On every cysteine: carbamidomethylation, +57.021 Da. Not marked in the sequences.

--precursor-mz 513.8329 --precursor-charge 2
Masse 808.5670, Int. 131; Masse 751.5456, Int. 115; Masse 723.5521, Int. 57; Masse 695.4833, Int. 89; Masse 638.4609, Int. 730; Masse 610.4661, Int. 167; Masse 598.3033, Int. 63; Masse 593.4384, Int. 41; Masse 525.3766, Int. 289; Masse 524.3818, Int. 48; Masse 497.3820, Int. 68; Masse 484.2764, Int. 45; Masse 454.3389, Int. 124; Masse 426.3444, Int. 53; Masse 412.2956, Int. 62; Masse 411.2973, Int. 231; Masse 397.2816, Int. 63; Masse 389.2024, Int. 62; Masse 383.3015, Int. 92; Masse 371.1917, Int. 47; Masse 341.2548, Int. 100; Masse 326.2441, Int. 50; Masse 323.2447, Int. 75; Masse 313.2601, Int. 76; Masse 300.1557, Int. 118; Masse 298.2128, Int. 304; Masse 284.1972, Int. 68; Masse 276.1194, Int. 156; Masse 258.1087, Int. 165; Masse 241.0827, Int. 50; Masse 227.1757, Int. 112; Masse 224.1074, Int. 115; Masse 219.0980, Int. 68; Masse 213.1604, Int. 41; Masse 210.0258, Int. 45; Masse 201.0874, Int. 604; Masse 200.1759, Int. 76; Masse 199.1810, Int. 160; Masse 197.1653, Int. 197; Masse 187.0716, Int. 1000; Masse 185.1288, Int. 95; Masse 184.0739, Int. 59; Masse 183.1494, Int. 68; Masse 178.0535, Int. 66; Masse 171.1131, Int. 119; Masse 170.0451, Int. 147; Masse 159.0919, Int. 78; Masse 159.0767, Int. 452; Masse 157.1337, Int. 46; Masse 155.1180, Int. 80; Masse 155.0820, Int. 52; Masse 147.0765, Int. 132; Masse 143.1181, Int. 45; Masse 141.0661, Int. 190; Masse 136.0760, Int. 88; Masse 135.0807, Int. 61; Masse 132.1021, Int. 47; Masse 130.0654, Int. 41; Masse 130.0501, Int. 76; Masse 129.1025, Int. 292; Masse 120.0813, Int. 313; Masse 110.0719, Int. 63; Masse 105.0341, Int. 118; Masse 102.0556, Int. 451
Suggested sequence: KVLLALIGEA - 99%
Formula: C48H87N11O13
Error: +2.7 ppm
Matched intensity: 48%
Cleavages seen: 6 of 9
Observed mass: 1025.651 Da
Order taken from the database: K1-L3, E9-A10
Explained peaks: Imm-E at 102.0556; a2 at 200.1759; y2-18 at 201.0874; y2 at 219.0980; y3-18 at 258.1087; y3 at 276.1194; LIG internal at 284.1972; LLA internal at 298.2128; IGE internal at 300.1557; a3 at 313.2601; b3-18 at 323.2447; VLL internal at 326.2441; b3 at 341.2548; y4-18 at 371.1917; y4 at 389.2024; VLLA internal at 397.2816; LLAL internal at 411.2973; a4 at 426.3444; b4 at 454.3389; y5-18 at 484.2764; a5 at 497.3820; b5 at 525.3766; a6 at 610.4661; b6 at 638.4609; a7 at 723.5521; b7 at 751.5456; b8 at 808.5670

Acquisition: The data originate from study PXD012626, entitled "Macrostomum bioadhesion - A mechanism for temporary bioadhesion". The sample was prepared from Macrostomum lignano. Sample details: strain: DV1; material: tail tissue; extract: deglycosylated. Proteolytic enzyme: Lys-N. The peptide ions were fragmented by HCD; the mass spectrometer was Q Exactive.